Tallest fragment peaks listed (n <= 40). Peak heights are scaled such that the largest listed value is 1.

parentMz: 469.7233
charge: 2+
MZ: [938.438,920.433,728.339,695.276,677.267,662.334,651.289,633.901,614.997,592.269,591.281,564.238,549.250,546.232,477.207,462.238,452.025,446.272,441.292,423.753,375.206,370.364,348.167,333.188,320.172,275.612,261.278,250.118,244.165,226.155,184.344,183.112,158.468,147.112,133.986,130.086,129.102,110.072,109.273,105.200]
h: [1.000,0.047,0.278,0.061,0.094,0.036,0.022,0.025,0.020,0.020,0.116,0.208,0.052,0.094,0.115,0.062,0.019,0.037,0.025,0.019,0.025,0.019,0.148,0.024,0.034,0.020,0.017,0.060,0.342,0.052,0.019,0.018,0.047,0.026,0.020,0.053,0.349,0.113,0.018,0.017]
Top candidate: [Gln->pyro-Glu]-QVHESMPK (very strong, 99%)
Modifications: cyclisation to pyroglutamate on the N-terminus
Intensity explained: 85%
Cleavages seen: 6 of 7
Protein: Ubiquinone biosynthesis accessory factor UbiK (ubiK, Q46868)
Position in protein: 13-20
Species: Escherichia coli
Observed mass: 937.432 Da
Annotated peaks:
* 147.112 = y1
* 244.165 = y2
* 375.206 = y3
* 462.238 = y4
* 591.281 = y5
* 728.339 = y6
* 348.167 = b3
* 477.207 = b4
* 564.238 = b5
* 695.276 = b6
* 129.102 = y1-H2O
* 130.086 = y1-NH3
* 226.155 = y2-H2O
* 546.232 = b5-H2O
* 677.267 = b6-H2O
* 183.112 = a2
* 320.172 = a3
* 938.438 = precursor
* 110.072 = immonium H

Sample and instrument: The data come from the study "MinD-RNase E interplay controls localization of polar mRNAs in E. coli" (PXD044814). The sample derives from Escherichia coli. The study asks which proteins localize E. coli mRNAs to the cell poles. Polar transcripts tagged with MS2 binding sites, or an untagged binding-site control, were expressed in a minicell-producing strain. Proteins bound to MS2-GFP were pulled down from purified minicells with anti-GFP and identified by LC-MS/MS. Sample details: strain: chi1488 (minicell-producing); material: minicells (cell poles); extract: anti-GFP pull-down of MS2-GFP-bound RNA, on-bead tryptic digest. The digest was prepared with trypsin. Spectrometer: Q Exactive Plus. These are deconvoluted peaks, so an ion of higher charge, the precursor included, can appear at its 1+ m/z.